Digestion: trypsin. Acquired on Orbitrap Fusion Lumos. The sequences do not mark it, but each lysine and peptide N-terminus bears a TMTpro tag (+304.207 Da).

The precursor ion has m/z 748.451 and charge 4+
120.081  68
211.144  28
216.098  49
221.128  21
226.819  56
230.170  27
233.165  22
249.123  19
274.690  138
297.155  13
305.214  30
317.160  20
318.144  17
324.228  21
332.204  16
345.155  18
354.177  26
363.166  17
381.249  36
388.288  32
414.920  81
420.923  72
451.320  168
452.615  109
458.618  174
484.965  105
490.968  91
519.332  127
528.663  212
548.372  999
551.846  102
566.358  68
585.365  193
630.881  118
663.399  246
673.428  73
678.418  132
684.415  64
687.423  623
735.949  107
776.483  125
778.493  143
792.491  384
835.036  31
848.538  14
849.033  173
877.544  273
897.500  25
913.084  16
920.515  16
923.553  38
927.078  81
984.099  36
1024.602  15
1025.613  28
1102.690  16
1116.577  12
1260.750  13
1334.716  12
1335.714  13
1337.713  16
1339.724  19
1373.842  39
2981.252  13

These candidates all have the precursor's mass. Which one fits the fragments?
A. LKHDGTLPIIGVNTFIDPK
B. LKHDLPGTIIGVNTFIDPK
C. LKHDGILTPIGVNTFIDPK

A = LKHDGTLPIIGVNTFIDPK. Totals of matched b and y ions: 26 for A, 20 for B and 18 for C.

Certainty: very strong
Assignments: 120.081 = imm(F); 211.144 = LP internal; 216.098 = NT internal; 221.128 = TF-CO internal; 249.123 = TF internal; 274.690 = y2++; 305.214 = whole tag; 324.228 = LPI internal; 332.204 = y3++; 345.155 = NTF-H2O internal; 363.166 = NTF internal; 381.249 = PIIG internal; 420.923 = b6+++; 451.320 = y1; 458.618 = b7+++; 490.968 = b8+++; 528.663 = b9+++; 548.372 = y2; 551.846 = b4++; 566.358 = b10+++; 585.365 = b11+++; 630.881 = b6++; 663.399 = y3; 678.418 = b7-H2O++; 687.423 = b7++; 735.949 = b8++; 776.483 = y4; 792.491 = b9++; 849.033 = b10++; 877.544 = b11++; 923.553 = y5; 927.078 = b12++; 984.099 = b13++; 1024.602 = y6; 1025.613 = b14-H2O++; 1102.690 = b4; 1260.750 = b6; 1373.842 = b7